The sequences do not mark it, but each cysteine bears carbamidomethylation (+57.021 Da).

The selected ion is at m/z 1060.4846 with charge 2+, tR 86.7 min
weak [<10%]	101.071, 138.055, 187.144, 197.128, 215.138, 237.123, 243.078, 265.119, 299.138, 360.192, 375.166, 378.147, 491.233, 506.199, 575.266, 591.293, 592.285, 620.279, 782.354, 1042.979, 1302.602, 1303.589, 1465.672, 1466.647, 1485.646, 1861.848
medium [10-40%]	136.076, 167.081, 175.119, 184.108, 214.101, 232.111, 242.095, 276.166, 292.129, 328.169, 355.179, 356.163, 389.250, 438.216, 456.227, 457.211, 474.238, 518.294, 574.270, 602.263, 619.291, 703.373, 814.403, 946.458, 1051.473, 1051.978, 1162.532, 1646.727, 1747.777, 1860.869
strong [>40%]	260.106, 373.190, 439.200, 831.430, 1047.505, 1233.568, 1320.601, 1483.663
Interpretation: QMLTYYSADTDQGQELTR
Confidence: 99%
Formula: C89H138N24O34S | Precursor mass error: +0.9 ppm | Share of listed intensity explained: 76% | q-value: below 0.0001 | Order not fixed by the main ion series: Q1-M2, G13-Q14
Explained peaks:
175.119	y(1)
276.166	y(2)
389.250	y(3)
518.294	y(4)
703.373	y(6)
831.430	y(7)
946.458	y(8)
1047.505	y(9)
1162.532	y(10)
1233.568	y(11)
1320.601	y(12)
1483.663	y(13)
1646.727	y(14)
1747.777	y(15)
1860.869	y(16)
260.106	b(2)
373.190	b(3)
474.238	b(4)
814.403	y(7)-NH3
1302.602	y(12)-H2O
1466.647	y(13)-NH3
242.095	b(2)-H2O
243.078	b(2)-NH3
355.179	b(3)-H2O
356.163	b(3)-NH3
456.227	b(4)-H2O
457.211	b(4)-NH3
619.291	b(5)-H2O
620.279	b(5)-NH3
782.354	b(6)-H2O
101.071	a(1)
232.111	a(2)
1051.473	precursor-H2O++
1051.978	precursor-NH3++
187.144	int(LT-CO)
197.128	int(LT-H2O)
215.138	int(LT)
237.123	int(TY-CO)
265.119	int(TY)
136.076	Imm-Y

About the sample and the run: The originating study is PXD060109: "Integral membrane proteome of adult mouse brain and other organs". The sample comes from Mus musculus. Experimental condition: genotype: wild type; material: bladder; extract: integral membrane fraction (carbonate-extracted); time: adult. Digestion protease: trypsin.